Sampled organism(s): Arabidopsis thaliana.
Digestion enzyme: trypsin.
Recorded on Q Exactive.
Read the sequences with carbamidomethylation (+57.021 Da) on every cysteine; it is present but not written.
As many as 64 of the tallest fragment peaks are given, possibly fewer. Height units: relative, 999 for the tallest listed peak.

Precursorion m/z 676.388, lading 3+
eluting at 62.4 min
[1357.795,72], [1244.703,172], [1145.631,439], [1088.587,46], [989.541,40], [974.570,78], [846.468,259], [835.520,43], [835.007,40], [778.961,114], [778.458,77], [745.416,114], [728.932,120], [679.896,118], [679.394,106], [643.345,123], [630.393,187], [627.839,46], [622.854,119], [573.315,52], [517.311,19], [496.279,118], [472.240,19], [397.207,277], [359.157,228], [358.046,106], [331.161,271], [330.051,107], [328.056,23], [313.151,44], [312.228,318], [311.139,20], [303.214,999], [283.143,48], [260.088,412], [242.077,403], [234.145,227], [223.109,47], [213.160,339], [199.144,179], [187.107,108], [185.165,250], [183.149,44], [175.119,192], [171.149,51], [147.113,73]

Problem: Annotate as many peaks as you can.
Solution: y1 +R at 175.119, y2 +K at 303.214, y4 +VD at 517.311, y5 +L at 630.393, y6 +D at 745.416, y7 +T at 846.468, y8 +K at 974.570, y9 +N at 1088.587, y10 +G at 1145.631, y10++ at 573.315, y11 +V at 1244.703, y11++ at 622.854, y12 +L at 1357.795, y12++ at 679.394, y13++ +V at 728.932, y14++ +V at 778.458, y15++ +I at 835.007, b3 +GSD at 260.088, b4 +V at 359.157, b5 +I at 472.240, b3-H2O at 242.077, a4 at 331.161, int(VV-CO) at 171.149, int(VI-CO) at 185.165, int(VV) at 199.144, int(VI) at 213.160, int(VIV) at 312.228, y12++ 13C at 679.896, y14++ 13C at 778.961

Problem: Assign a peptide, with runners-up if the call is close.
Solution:
1. GSDVIVVLVGNKTDLVDKR	near certain

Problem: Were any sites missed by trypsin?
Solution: 2; cleavage was missed after K12 and K18.

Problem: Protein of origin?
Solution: Ras-related protein RABH1b (RABH1B, O80501), residues 112 to 130.

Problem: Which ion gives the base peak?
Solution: m/z 303.214 represents y2, namely the last 2 residues (KR), charge 1+.

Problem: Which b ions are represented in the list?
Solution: b3, b4 and b5.